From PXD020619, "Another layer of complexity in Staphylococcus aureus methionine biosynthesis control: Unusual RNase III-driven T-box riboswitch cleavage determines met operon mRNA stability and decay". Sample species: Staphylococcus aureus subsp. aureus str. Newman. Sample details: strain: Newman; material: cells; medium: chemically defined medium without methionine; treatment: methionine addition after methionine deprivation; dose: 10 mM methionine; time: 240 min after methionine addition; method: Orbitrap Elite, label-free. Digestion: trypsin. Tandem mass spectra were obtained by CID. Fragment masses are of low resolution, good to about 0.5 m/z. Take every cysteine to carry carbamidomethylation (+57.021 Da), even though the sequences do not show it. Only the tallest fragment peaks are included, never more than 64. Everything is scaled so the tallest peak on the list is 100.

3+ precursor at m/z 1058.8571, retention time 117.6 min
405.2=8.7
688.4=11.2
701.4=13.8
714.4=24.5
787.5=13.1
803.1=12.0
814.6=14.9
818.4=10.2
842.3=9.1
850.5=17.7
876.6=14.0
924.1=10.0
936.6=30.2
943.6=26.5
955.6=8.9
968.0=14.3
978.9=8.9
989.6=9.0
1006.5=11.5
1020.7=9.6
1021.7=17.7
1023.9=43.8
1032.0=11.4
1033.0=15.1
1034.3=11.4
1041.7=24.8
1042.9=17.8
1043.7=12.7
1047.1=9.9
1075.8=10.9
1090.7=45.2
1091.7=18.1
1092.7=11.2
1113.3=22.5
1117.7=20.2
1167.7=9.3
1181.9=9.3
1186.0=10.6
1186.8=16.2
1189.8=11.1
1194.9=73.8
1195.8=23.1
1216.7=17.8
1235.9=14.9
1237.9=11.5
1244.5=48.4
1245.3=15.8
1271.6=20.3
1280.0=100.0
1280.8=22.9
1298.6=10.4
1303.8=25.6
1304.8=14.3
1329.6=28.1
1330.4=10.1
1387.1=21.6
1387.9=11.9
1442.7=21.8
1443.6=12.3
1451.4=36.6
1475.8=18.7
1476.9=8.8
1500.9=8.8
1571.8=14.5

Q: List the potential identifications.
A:
  LCEDVAVYNHQIEKGDNVFEIVNEAIR, 0.99

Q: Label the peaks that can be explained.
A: b6 at 688.4; y6 at 701.4; b7 at 787.5; y7 at 814.6; b14²⁺ at 850.5; b16²⁺ at 936.6; y8 at 943.6; y18-H2O²⁺ at 1047.1; y9 at 1090.7; y9 M+1 at 1091.7; y19²⁺ at 1113.3; y10 at 1189.8; y20²⁺ at 1194.9; b21²⁺ at 1237.9; y21²⁺ at 1244.5; y22²⁺ at 1280.0; y11 at 1303.8; y11 M+1 at 1304.8; y23²⁺ or b11 at 1329.6; y24²⁺ at 1387.1; b12 at 1442.7; b12 M+1 at 1443.6; y25²⁺ at 1451.4; y13 at 1475.8; y13 M+1 at 1476.9; b26²⁺ at 1500.9; b13 at 1571.8

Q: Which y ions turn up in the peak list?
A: y6, y7, y8, y9, y10, y11, y13, y19, y20, y21, y22, y24 and y25.

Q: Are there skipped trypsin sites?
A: Count: 1. Location: after K14.